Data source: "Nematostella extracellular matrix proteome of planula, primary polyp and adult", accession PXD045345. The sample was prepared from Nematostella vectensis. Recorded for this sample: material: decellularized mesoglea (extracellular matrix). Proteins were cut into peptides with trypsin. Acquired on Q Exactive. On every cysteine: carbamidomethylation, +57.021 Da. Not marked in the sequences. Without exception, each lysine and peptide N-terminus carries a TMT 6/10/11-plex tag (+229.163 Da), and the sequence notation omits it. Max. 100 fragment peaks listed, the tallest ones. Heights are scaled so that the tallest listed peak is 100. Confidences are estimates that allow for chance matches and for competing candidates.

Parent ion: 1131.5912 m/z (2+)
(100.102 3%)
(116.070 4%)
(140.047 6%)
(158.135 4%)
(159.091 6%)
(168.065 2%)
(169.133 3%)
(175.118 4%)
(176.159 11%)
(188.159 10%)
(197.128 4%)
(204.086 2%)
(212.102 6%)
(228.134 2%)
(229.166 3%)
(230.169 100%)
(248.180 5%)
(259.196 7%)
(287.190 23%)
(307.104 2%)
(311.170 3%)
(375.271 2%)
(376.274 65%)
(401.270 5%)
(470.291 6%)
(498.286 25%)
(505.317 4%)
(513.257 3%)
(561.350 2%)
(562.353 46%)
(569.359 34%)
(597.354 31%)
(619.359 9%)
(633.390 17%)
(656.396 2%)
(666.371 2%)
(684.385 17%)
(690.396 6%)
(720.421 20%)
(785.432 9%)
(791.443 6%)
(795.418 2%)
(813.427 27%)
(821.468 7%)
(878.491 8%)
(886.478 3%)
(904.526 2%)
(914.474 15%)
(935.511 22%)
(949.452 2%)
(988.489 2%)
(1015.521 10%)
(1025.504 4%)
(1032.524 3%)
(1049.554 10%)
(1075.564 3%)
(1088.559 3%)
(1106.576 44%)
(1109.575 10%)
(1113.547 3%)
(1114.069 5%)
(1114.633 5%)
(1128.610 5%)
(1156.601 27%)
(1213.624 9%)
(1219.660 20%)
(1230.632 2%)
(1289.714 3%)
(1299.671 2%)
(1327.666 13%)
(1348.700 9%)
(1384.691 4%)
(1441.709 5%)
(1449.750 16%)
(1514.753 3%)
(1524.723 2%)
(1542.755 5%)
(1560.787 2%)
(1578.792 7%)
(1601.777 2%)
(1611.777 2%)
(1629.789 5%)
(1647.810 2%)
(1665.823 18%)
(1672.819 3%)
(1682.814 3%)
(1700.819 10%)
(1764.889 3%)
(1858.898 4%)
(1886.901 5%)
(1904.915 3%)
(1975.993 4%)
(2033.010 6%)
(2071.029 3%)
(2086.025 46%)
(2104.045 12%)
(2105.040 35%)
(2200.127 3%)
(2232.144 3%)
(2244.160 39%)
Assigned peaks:
159.091 → immonium W
212.102 → internal PN
230.169 → tag ion
259.196 → a1
287.190 → b1
311.170 → internal PNV
376.274 → y1
470.291 → a3
498.286 → b3
562.353 → y2
569.359 → a4
597.354 → b4
633.390 → y3
666.371 → b5-H2O
684.385 → b5
720.421 → y4
785.432 → a6
795.418 → b6-H2O
813.427 → b6
821.468 → y5
878.491 → y6
886.478 → a7
914.474 → b7
935.511 → y7
988.489 → y17^2+
1025.504 → b8-H2O
1032.524 → y8-NH3
1049.554 → y8
1088.559 → y9-H2O
1106.576 → y9
1128.610 → a9
1156.601 → b9
1213.624 → b10
1219.660 → y10
1299.671 → a11
1327.666 → b11
1348.700 → y11
1384.691 → b12
1441.709 → b13
1449.750 → y12
1514.753 → a14
1542.755 → b14
1560.787 → y13-H2O
1578.792 → y13
1611.777 → b15-H2O
1629.789 → b15
1647.810 → y14-H2O
1665.823 → y14
1672.819 → a16
1682.814 → b16-H2O
1700.819 → b16
1764.889 → y15
1858.898 → a17
1886.901 → b17
1975.993 → y17
Match: GPNVSETEIGNGGTSAWK
Match probability: 99%
Modified residues: only the fixed ones
Chemical formula: C92[13C]8H158N24[15N]2O33
Calculated mass: 2261.1694 Da
Precursor mass error: -0.7 ppm
Bond coverage: 16 of 17
Species: Nematostella vectensis